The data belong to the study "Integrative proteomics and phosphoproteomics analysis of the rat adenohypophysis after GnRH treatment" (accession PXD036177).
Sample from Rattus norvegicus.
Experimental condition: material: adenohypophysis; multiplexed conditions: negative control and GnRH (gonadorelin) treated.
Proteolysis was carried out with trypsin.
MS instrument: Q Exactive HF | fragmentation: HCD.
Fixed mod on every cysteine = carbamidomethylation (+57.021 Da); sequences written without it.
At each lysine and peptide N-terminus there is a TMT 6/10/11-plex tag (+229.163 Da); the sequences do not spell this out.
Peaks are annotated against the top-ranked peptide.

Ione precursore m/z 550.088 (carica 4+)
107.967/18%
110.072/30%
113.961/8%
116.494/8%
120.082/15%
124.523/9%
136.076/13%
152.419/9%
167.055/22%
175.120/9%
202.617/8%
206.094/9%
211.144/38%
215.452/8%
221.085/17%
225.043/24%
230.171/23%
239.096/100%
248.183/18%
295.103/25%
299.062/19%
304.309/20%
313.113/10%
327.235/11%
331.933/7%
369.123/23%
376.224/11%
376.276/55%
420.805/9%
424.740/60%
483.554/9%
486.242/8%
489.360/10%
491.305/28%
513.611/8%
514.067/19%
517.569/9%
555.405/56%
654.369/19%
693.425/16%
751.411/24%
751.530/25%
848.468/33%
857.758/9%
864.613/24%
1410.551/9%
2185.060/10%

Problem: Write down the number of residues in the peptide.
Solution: The peptide has 16 residues.

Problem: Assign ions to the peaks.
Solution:
y1 +K	376.276
y2 +D	491.305
y3 +Y	654.369
y4 +P	751.411
y5 +P	848.468
y5^2	424.740
b3 +LIV	555.405
b5 +PV	751.530
b6 +L	864.613
imm. Y	136.076
cleaved tag	230.171

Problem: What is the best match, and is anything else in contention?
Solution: LIVPVLLDASVPPYDK (confidence 99%)

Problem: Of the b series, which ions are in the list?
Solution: b3, b5 and b6.

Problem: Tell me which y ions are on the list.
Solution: y1, y2, y3, y4 and y5.

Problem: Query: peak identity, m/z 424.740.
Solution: m/z 424.740 is due to y5^2, that is, the last 5 residues (PPYDK), charge 2+.